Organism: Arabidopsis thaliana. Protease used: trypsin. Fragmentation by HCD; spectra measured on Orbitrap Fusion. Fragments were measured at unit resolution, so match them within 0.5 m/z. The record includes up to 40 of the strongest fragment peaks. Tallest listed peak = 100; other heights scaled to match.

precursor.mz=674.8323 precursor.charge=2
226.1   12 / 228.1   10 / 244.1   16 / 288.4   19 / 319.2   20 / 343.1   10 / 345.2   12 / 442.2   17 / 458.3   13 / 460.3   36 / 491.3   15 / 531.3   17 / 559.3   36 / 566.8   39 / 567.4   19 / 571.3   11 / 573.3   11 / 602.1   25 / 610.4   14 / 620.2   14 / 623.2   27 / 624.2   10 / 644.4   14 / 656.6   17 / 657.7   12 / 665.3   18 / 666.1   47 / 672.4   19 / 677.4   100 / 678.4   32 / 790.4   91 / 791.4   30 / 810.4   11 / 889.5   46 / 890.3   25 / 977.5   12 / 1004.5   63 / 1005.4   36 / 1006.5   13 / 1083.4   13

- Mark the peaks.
    319.2 y3
  491.3 y5
  620.2 y6
  677.4 y7
  790.4 y8
  889.5 y9
  1004.5 y10
  566.8 y11++
  345.2 b3
  460.3 b4
  559.3 b5
  672.4 b6
  458.3 b9++
  442.2 b4-H2O
  531.3 a5
  644.4 a6
  666.1 precursor-H2O++
  678.4 y7 isotope
  791.4 y8 isotope
  890.3 y9 isotope
  1005.4 y10 isotope

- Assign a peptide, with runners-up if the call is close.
  TDKDVLGEGDTAK
Estimated confidence: very high, 99%

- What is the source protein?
  Endoplasmin homolog (HSP90-7, Q9STX5), residues 124 to 136 (shared; other genes: 3).